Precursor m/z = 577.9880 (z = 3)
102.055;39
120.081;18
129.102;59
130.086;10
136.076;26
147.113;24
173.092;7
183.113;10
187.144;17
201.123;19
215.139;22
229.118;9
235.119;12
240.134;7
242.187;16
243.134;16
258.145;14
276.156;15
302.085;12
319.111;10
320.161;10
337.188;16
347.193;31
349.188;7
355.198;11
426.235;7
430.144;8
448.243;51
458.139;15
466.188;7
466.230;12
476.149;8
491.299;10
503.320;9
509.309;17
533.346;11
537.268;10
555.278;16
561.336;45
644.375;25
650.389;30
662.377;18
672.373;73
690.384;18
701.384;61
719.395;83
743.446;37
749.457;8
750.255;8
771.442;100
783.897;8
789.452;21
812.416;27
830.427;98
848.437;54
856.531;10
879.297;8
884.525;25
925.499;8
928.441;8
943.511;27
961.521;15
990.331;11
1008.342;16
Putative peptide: (-18.01)-EVLKGYVLEGTLTAEK
Assignment confidence: 99%
Explained intensity: 70%
Cleavages seen: 10 of 15
Observed mass: 1730.942 Da
Labelled peaks:
102.055;39 <E immonium>
120.081;18 <?>
129.102;59 <y1-H2O>
130.086;10 <y1-NH3>
136.076;26 <Y immonium>
147.113;24 <y1>
173.092;7 <int(TA)>
183.113;10 <a2>
187.144;17 <int(TL-CO)>
201.123;19 <?>
215.139;22 <int(TL)>
229.118;9 <?>
235.119;12 <?>
240.134;7 <?>
242.187;16 <int(LK)>
243.134;16 <int(LE)>
258.145;14 <y2-H2O>
276.156;15 <y2>
302.085;12 <?>
319.111;10 <?>
320.161;10 <int(GYV)>
337.188;16 <?>
347.193;31 <y3>
349.188;7 <int(KGY)>
355.198;11 <?>
426.235;7 <?>
430.144;8 <?>
448.243;51 <y4>
458.139;15 <?>
466.188;7 <?>
466.230;12 <?>
476.149;8 <?>
491.299;10 <b5-H2O>
503.320;9 <?>
509.309;17 <b5>
533.346;11 <?>
537.268;10 <?>
555.278;16 <?>
561.336;45 <?>
644.375;25 <a6>
650.389;30 <?>
662.377;18 <y6>
672.373;73 <b6>
690.384;18 <?>
701.384;61 <y7-H2O>
719.395;83 <y7>
743.446;37 <a7>
749.457;8 <?>
750.255;8 <?>
771.442;100 <b7>
783.897;8 <?>
789.452;21 <?>
812.416;27 <?>
830.427;98 <y8-H2O>
848.437;54 <y8>
856.531;10 <a8>
879.297;8 <?>
884.525;25 <b8>
925.499;8 <?>
928.441;8 <?>
943.511;27 <y9-H2O>
961.521;15 <y9>
990.331;11 <?>
1008.342;16 <?>

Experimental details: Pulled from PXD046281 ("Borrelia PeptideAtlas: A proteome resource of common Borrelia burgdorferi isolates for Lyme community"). Organism of origin: Borreliella burgdorferi. Sample conditions: run type: fraction series; strain: B31-5A4; extract: total proteome, high pH reversed-phase fractionation; fraction: fraction 2.